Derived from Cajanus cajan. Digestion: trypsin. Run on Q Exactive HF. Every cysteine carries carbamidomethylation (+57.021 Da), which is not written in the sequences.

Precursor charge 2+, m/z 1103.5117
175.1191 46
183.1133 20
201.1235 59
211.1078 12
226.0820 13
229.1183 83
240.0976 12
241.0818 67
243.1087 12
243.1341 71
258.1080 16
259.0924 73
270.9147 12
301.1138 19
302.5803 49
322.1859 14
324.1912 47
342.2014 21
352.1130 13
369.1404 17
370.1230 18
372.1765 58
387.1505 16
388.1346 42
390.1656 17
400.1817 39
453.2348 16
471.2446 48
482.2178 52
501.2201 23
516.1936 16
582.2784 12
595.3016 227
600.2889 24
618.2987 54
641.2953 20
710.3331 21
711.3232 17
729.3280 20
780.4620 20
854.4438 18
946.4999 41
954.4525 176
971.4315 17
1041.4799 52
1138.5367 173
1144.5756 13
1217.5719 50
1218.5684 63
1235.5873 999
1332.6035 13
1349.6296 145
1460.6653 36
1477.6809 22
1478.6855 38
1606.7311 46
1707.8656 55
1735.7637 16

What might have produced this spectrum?
  EVIEEEQNPPSPFDLCFR (almost certain, 99%)

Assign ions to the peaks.
| m/z | ion |
|---|---|
| 175.12 | y(1) |
| 322.19 | y(2) |
| 482.22 | y(3) |
| 595.30 | y(4) |
| 710.33 | y(5) |
| 954.45 | y(7) |
| 1041.48 | y(8) |
| 1138.54 | y(9) |
| 1235.59 | y(10) |
| 618.30 | y(10)^2 |
| 1477.68 | y(12) |
| 1606.73 | y(13) |
| 1735.76 | y(14) |
| 229.12 | b(2) |
| 342.20 | b(3) |
| 471.24 | b(4) |
| 600.29 | b(5) |
| 729.33 | b(6) |
| 971.43 | b(8) |
| 1349.63 | b(12) |
| 1217.57 | y(10)-H2O |
| 1218.57 | y(10)-NH3 |
| 1460.67 | y(12)-NH3 |
| 211.11 | b(2)-H2O |
| 324.19 | b(3)-H2O |
| 453.23 | b(4)-H2O |
| 582.28 | b(5)-H2O |
| 711.32 | b(6)-H2O |
| 1332.60 | b(12)-NH3 |
| 1478.69 | b(13)-H2O |
| 201.12 | a(2) |
| 240.10 | int. EQ-H2O |
| 241.08 | int. EE-H2O |
| 243.11 | int. QN |
| 243.13 | int. IE |
| 258.11 | int. EQ |
| 259.09 | int. EE |
| 369.14 | int. EEQ-H2O |
| 370.12 | int. EEE-H2O |
| 372.18 | int. IEE |
| 387.15 | int. EEQ |
| 388.13 | int. EEE |
| 501.22 | int. IEEE |
| 516.19 | int. EEEQ |
| 641.30 | int. PPSPFD |

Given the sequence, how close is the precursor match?
The m/z calculates to 1103.5097, so the error is +1.8 ppm.

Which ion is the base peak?
The annotation at m/z 1235.5873 is y(10), which stands for the last 10 residues (PPSPFDLCFR), charge 1+.